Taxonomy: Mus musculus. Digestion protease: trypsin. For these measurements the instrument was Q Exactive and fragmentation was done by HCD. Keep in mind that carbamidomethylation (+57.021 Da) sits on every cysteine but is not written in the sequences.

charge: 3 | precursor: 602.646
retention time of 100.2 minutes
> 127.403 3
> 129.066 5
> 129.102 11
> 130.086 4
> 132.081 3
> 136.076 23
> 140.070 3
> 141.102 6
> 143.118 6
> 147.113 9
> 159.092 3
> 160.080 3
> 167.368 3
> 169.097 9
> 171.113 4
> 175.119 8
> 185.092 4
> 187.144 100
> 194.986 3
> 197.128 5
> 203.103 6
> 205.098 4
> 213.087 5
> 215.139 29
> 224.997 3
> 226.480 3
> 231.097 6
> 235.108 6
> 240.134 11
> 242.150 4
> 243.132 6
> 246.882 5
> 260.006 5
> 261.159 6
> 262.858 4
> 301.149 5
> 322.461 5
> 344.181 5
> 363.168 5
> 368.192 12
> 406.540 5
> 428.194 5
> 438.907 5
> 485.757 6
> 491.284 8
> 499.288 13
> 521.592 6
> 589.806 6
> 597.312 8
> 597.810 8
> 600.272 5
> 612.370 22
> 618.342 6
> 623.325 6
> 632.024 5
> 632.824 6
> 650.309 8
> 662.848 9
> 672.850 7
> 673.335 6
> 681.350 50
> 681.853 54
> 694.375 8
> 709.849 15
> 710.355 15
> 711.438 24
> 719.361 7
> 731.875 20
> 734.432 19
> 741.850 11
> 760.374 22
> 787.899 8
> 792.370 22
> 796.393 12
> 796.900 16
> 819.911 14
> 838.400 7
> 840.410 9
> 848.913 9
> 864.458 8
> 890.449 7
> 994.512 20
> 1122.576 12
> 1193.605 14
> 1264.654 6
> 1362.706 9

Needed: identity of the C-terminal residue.
Lysine, symbol K.

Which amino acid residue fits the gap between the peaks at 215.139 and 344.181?
Difference 129.042, in line with glutamate (E) (residue mass 129.043).

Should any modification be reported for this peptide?
No, none.

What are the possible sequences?
TLETPAAQMEGFLNRK
How sure: confident

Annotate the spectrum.
147.113 = y1 | 734.432 = y6 | 994.512 = y8 | 1122.576 = y9 | 1193.605 = y10 | 597.312 = y10++ | 1264.654 = y11 | 632.824 = y11++ | 681.350 = y12++ | 731.875 = y13++ | 796.393 = y14++ | 215.139 = b2 | 344.181 = b3 | 129.102 = y1-H2O | 130.086 = y1-NH3 | 672.850 = y12-NH3++ | 197.128 = b2-H2O | 187.144 = a2 | 240.134 = internal PAA | 368.192 = internal PAAQ | 597.810 = y10++ isotope | 681.853 = y12++ isotope | 796.900 = y14++ isotope
Another precursor seems to contribute: KGDVVIVLTGWRPGSGFTNTM[+15.9949]R (4+, m/z 602.57): 175.119 = y1 | 301.149 = b3 | 499.288 = b5 | 612.370 = b6 | 711.438 = b7